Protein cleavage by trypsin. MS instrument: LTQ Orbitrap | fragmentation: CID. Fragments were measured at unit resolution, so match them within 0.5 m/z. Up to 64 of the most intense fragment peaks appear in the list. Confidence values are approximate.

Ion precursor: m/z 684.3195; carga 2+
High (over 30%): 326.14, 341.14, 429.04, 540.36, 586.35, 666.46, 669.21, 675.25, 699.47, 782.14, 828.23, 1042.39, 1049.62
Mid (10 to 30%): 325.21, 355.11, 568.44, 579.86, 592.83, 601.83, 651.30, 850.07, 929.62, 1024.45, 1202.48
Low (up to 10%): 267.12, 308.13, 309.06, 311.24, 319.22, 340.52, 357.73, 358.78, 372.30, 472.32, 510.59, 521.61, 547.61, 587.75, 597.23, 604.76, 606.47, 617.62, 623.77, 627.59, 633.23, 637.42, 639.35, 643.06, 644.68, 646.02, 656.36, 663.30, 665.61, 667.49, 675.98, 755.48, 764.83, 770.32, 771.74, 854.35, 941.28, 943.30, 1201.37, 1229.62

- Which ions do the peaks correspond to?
  326.14 [y2], 540.36 [y4], 669.21 [y5], 782.14 [y6], 1049.62 [y9], 319.22 [b3], 586.35 [b6], 699.47 [b7], 828.23 [b8], 929.62 [b9], 1042.39 [b10], 1202.48 [b11], 308.13 [y2-H2O], 651.30 [y5-H2O], 568.44 [b6-H2O], 1024.45 [b10-H2O], 675.25 [precursor-H2O^2+]

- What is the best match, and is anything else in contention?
  TGC(+57.02)PGLLETLC(+57.02)F [0.99]

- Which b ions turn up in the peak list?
  b3, b6, b7, b8, b9, b10 and b11.